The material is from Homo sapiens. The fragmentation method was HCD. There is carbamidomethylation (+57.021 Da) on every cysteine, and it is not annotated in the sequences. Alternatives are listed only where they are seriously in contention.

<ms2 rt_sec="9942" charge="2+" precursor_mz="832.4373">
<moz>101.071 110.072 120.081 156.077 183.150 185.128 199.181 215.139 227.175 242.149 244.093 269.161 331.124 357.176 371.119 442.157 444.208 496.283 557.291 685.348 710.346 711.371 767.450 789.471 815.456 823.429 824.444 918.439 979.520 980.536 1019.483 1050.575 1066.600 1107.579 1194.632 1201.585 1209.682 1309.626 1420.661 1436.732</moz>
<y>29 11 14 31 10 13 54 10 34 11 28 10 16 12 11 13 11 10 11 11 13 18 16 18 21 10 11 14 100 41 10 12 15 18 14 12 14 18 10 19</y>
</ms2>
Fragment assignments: 979.520 -> y9 | 199.181 -> a2 | 227.175 -> b2 | 156.077 -> y1 | 101.071 -> imm. Q | 244.093 -> internal-QD | 1309.626 -> y13 | 1107.579 -> y11 | 767.450 -> y7 | 331.124 -> internal-QDS | 1194.632 -> y12 | 710.346 -> y14-H2O++ | 357.176 -> internal-LQD | 1050.575 -> y10 | 557.291 -> b5 | 110.072 -> imm. H | 444.208 -> internal-LQDS | 685.348 -> b7 | 242.149 -> internal-LQ | 215.139 -> internal-TL | 823.429 -> parent-H2O++ | 1420.661 -> y14-NH3 | 269.161 -> y2 | 496.283 -> y4
Top hit: LLQDSGAPDGTLNIIH (confidence 99%)
Calculated mass: 1662.8577 Da
Precursor mass error: +1.4 ppm
Precursor neutral mass: 1662.860 Da
Stretches of unproven order: P8-D9, G10-L12, N13-I14